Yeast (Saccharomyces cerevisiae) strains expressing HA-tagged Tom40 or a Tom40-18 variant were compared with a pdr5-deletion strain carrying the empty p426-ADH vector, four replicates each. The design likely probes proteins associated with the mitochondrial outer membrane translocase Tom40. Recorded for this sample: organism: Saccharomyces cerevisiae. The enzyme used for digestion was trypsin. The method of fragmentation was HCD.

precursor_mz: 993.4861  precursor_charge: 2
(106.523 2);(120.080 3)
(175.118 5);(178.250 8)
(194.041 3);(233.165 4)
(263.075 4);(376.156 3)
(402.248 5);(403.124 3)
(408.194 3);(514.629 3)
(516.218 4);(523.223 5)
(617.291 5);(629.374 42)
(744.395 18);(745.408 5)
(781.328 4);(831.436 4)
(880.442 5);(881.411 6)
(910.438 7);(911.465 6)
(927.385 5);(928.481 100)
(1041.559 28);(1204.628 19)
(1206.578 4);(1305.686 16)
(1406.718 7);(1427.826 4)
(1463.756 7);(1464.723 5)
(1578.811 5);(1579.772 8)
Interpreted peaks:
y1 +R	175.118
y3 +VQ	402.248
y6 +GGI	629.374
y7 +N[Deamidated]	744.395
y8 +S	831.436
y9 +P	928.481
y10 +L	1041.559
y11 +Y	1204.628
y12 +T	1305.686
y13 +T	1406.718
y14 +G	1463.756
b3 +FLM[Oxidation]	408.194
b4 +D	523.223
y9-NH3	911.465
b6-CH4SO	617.291
b8-H2O	927.385
a2	233.165
LM[Oxidation]D internal	376.156
immonium F	120.080
First choice: FLM[Oxidation]DGTTYLPSN[Deamidated]GGIVQR
Confidence in the match: 99%
Close rivals: none in contention
Modifications: oxidation on M3 and deamidation on N12 | Elemental formula: C87H136N22O29S | Calculated monoisotopic mass: 1984.9564 Da | Error: +0.6 ppm | Explained intensity: 78% | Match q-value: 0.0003 | Measured neutral mass: 1984.958 Da